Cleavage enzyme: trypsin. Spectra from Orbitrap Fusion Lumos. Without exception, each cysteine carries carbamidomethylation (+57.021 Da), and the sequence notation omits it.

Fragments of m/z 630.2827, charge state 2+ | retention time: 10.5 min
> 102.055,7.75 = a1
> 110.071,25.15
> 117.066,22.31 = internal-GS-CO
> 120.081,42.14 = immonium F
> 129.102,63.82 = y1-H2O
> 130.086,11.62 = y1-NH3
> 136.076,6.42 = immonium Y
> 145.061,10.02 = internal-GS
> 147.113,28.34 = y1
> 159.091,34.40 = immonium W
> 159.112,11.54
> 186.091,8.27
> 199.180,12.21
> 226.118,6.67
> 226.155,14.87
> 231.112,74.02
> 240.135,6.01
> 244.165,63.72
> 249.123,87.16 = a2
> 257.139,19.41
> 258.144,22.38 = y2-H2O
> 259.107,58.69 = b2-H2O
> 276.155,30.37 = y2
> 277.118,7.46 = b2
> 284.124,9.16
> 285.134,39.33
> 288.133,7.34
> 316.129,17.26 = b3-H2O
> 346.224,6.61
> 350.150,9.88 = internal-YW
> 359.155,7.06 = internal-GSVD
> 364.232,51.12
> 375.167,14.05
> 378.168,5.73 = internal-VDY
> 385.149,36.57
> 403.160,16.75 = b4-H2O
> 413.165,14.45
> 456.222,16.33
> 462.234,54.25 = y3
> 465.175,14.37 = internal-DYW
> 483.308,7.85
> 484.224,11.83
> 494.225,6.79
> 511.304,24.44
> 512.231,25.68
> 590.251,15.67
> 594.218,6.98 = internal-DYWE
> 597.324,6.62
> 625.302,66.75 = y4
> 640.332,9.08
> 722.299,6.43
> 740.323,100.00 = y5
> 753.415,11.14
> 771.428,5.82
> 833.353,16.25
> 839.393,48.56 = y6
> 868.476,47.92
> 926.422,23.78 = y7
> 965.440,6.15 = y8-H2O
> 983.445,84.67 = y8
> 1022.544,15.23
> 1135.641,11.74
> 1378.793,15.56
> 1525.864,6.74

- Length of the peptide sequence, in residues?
  10 residues in total.

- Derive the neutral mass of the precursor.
  1258.551 Da, calculated as (m/z − 1.00728) × 2.

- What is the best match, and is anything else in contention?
  EFGSVDYWEK
P(correct): 0.99

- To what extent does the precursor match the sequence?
  We calculate m/z 630.2826, so the error is +0.2 ppm.

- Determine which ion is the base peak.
  Ion y5 is the peak at m/z 740.323: the last 5 residues (DYWEK), charge 1+.

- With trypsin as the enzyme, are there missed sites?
  It has none.